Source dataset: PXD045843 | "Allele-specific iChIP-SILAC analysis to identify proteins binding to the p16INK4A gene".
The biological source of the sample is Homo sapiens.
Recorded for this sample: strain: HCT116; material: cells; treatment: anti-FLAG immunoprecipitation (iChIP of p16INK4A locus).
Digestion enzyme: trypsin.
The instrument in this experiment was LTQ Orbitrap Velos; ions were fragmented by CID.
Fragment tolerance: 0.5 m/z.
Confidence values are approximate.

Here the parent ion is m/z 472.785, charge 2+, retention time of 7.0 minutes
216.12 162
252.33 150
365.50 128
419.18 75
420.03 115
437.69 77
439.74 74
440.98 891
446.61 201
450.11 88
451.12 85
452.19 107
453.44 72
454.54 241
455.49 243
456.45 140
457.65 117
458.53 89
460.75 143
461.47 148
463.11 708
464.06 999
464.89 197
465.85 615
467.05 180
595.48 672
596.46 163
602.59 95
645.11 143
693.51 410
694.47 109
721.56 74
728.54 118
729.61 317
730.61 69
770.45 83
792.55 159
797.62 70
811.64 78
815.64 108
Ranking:
1. SQK(+6.02)PVM(+15.99)VK(+6.02) (prob. 95%)
Monoisotopic mass: 943.5563 Da
Intensity explained: 38%
Cleavages seen: 4 of 7
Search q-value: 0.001
Observed mass: 943.555 Da
Ion assignments:
y2	252.33
y5	595.48
y6	729.61
y6++	365.50
b2	216.12
b6	693.51
b7	792.55
precursor-H2O++	464.06
y5 isotope	596.46
b6 isotope	694.47
y6 isotope	730.61